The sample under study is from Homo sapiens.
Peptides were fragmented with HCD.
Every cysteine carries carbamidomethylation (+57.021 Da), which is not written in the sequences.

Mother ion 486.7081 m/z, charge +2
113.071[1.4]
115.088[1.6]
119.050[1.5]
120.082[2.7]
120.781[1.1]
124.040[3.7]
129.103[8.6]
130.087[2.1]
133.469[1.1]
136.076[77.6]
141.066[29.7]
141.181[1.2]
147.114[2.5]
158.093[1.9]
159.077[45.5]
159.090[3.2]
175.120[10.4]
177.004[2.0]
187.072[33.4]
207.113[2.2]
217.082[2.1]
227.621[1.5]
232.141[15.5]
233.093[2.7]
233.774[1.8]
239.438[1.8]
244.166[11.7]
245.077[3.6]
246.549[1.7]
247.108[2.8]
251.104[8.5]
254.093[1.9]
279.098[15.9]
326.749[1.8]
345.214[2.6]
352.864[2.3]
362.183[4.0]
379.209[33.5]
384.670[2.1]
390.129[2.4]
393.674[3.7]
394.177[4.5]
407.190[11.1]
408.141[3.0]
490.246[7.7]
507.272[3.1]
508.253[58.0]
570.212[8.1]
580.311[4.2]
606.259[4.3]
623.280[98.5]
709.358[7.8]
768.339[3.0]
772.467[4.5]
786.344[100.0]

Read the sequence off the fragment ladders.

With a charge of 2+, the precursor at m/z 486.7081 amounts to 971.402 Da as a neutral molecule.

y series | from C-terminus | start H2O + H+ (19.018):
y1 175.120: +156.102 = R
y2 232.141: +57.021 = G
y3 379.209: +147.068 = F
y4 508.253: +129.044 = E
y5 623.280: +115.027 = D
y6 786.344: +163.064 = Y
Going from the last y ion to the whole peptide (MH+): 186.06 = a gap that may be W, or A + D, or E + G (this step gives no order)

These steps get as far as <gap 186.06>YDEFGR, leaving the gaps open.

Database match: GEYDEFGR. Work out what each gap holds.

- GE: calculated 186.064, observed 186.06
Calculated mass 971.398 Da; observed 971.402 Da.

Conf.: 99%
Explained peaks: 120.08 = F immonium | 136.08 = Y immonium | 158.09 = y1-NH3 | 159.08 = a2 | 175.12 = y1 | 187.07 = b2 | 217.08 = int. DE-CO | 232.14 = y2 | 245.08 = int. DE | 251.10 = int. YD-CO | 279.10 = int. YD | 362.18 = y3-NH3 | 379.21 = y3 | 384.67 = y6-H2O^2 | 390.13 = int. EYD-H2O | 393.67 = y6^2 | 408.14 = int. EYD | 490.25 = y4-H2O | 508.25 = y4 | 606.26 = y5-NH3 | 623.28 = y5 | 768.34 = y6-H2O | 786.34 = y6